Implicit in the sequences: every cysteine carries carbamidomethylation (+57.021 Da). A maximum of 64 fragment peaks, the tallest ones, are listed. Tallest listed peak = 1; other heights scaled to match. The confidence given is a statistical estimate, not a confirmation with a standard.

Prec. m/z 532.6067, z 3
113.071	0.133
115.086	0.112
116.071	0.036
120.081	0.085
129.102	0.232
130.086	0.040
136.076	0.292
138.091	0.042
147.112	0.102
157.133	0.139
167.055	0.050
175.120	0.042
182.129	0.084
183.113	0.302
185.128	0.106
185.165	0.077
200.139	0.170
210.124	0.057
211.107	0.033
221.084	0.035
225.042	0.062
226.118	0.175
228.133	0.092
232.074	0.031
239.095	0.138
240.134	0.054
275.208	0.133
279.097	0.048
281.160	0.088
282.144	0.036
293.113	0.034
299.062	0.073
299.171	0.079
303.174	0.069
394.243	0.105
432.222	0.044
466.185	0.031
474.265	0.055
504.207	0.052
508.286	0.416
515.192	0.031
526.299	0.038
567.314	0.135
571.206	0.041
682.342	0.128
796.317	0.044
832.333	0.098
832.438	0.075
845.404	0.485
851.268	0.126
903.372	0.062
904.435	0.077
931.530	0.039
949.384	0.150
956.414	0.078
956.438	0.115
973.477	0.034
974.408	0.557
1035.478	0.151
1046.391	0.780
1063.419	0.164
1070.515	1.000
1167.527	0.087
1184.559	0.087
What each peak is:
mz,ion
1070.515,y8
845.404,y6
508.286,b5-H2O
136.076,imm Y
129.102,y1-H2O
226.118,int PQ
200.139,a2
157.133,int AL-CO
567.314,y4
275.208,y2
682.342,y5
956.438,y7-NH3
185.128,int AL
394.243,b4-H2O
147.112,y1
228.133,b2
281.160,b3-H2O
1184.559,y9
1167.527,y9-NH3
299.171,b3
210.124,b2-H2O
504.207,int PQYD
279.097,int YD
796.317,int PQYDYE
571.206,int YDYE
130.086,y1-NH3
526.299,b5
282.144,b3-NH3
293.113,int YE
211.107,b2-NH3
Shortlist: {"QVALNPQYDYEKK": "very high"}
Error: -0.5 ppm
Source protein: DUF541 domain-containing protein (SAMN05444388_11433, A0A1M6XYU0)
Species: Flavobacterium johnsoniae
Observed mass: 1594.798 Da

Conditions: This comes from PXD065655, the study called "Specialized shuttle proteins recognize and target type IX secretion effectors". Source species: Flavobacterium johnsoniae. Sample conditions: strain: CJ1827 (streptomycin-resistant derivative of ATCC 17061); material: cell lysate; medium: Casitone Yeast Extract (CYE); extract: anti-GFP co-immunoprecipitation after DSSO cross-linking. Proteolytic enzyme: trypsin. MS/MS acquired on Q Exactive Plus. Where isotope peaks gave a fragment's charge, it was converted to its singly charged m/z.